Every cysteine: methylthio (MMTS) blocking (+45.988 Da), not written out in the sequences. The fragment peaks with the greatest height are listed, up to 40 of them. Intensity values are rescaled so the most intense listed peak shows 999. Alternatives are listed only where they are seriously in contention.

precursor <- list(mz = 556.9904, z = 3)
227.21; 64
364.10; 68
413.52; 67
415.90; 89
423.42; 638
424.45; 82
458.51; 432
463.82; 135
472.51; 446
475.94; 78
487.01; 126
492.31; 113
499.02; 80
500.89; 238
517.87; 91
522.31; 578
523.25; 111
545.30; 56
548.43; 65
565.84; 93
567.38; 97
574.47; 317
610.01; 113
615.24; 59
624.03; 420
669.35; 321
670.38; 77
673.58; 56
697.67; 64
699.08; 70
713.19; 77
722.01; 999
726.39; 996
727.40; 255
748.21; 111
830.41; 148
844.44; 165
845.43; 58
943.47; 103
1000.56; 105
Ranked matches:
- LLPHIVGNVGFVFTR [0.99]
Modifications: none
From protein: 60S acidic ribosomal protein P0 (BEMITA_LOCUS13547, A0A9P0ALH3)
Taxon: Bemisia tabaci
Neutral mass: 1667.949 Da
Ion assignments: 522.31 = y4; 669.35 = y5 +F; 726.39 = y6 +G; 499.02 = y9++ +GNV; 548.43 = y10++ +V; 722.01 = y13++ +PHI; 227.21 = b2 +LL; 844.44 = b8; 943.47 = b9 +V; 472.51 = b9++; 1000.56 = b10 +G; 500.89 = b10++; 574.47 = b11++ +F; 624.03 = b12++ +V; 697.67 = b13++ +F; 748.21 = b14++ +T; 523.25 = y4 isotope; 670.38 = y5 isotope; 727.40 = y6 isotope; 845.43 = b8 isotope

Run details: Sampled organism(s): Bemisia tabaci. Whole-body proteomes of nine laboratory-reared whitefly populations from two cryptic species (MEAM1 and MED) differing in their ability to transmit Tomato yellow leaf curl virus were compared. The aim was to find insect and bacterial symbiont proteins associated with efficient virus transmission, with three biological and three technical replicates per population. Sample conditions: material: whole adult insects; medium: cotton seedlings. Cleavage enzyme: trypsin. These spectra were measured on LTQ Orbitrap Velos. Expect fragment mass errors of up to 0.5 m/z.